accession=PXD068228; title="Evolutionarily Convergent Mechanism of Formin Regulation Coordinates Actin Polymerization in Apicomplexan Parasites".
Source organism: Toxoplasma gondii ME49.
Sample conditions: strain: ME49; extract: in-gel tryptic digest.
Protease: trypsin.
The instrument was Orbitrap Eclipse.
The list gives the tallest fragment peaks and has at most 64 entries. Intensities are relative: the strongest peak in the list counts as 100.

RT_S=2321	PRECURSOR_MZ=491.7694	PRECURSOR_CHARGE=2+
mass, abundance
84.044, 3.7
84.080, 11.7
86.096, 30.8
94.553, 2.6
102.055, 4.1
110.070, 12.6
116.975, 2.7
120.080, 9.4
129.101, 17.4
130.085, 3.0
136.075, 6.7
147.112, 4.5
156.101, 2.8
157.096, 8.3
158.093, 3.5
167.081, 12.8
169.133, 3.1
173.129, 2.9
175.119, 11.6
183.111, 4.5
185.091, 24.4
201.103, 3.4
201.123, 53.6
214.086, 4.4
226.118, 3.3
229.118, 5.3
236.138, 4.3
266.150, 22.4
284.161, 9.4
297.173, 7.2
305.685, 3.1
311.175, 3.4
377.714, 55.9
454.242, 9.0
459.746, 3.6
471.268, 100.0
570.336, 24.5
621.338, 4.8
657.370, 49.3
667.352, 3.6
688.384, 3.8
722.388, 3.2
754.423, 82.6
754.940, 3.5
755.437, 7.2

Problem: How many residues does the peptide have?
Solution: Its length is 9 residues.

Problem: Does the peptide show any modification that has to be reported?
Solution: No, there is none to report.

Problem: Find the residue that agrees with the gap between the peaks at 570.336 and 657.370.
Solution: A difference of 87.034 is observed; it matches serine (S), residue mass 87.032.

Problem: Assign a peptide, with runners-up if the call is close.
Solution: DIPSVPQAR 99%

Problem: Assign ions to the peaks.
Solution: 84.044 Q-NH3 immonium | 86.096 L/I immonium | 157.096 internal PS-CO | 158.093 y1-NH3 | 167.081 internal PS-H2O | 175.119 y1 | 185.091 internal PS | 201.123 a2 | 226.118 internal PQ | 229.118 b2 | 236.138 y4^2 | 266.150 internal PSV-H2O | 284.161 internal PSV | 377.714 y7^2 | 454.242 y4-NH3 | 471.268 y4 | 570.336 y5 | 657.370 y6 | 754.423 y7

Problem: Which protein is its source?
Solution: Sulfite exporter TauE/SafE protein (TGME49_311220, S8ERU4), residues 427 to 435.

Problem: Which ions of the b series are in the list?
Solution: b2.